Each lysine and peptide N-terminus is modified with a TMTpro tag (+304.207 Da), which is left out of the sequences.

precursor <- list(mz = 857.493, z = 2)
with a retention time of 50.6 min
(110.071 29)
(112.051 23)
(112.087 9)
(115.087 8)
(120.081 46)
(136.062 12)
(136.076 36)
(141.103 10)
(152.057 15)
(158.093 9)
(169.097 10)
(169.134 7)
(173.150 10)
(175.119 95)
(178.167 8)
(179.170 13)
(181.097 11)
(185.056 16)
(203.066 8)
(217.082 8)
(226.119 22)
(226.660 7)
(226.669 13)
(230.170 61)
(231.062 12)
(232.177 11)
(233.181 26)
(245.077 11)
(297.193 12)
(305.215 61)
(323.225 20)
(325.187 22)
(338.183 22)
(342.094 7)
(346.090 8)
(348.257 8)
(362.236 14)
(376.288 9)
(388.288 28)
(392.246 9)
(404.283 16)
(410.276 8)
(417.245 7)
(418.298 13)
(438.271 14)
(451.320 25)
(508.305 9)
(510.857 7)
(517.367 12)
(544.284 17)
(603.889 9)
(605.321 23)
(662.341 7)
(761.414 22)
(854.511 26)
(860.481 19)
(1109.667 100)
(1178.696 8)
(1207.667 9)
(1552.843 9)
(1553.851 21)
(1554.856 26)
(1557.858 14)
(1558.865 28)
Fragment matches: 175.119: y1+ +R; 417.245: y3+ +LE; 854.511: y8+; 1109.667: y11+ +GVV; 362.236: b1+ +G; 605.321: b4+ +AGN[Deamidated]; 662.341: b5+ +G; 761.414: b6+ +V; 860.481: b7+ +V; 158.093: y1-NH3+; 1207.667: y12-NH3+; 226.119: int. PAG; 325.187: int. VPAG; 438.271: int. PAGVI; 112.087: imm R-NH3; 305.215: tag ion
Peptide: GAGN[Deamidated]GVVPAGVILER (confident)
Modifications: deamidation on N4; Formula: C69[13C]7H129N19[15N]2O23; Calculated mass: 1712.9746 Da; Bonds covered: 7 of 14; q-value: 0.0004; Source protein: Mediator of DNA damage checkpoint protein 1 (MDC1, Q14676); Residues: 277-291; Species: Homo sapiens; Measured neutral mass: 1712.971 Da; Stretches of unproven order: A2-N4, P8-I12, L13-E14

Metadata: The sample was obtained from Homo sapiens. Experimental condition: strain: LNCaP; material: nuclear lysate. Enzymatic digestion was performed using trypsin. MS instrument: Orbitrap Exploris 480 | fragmentation: HCD.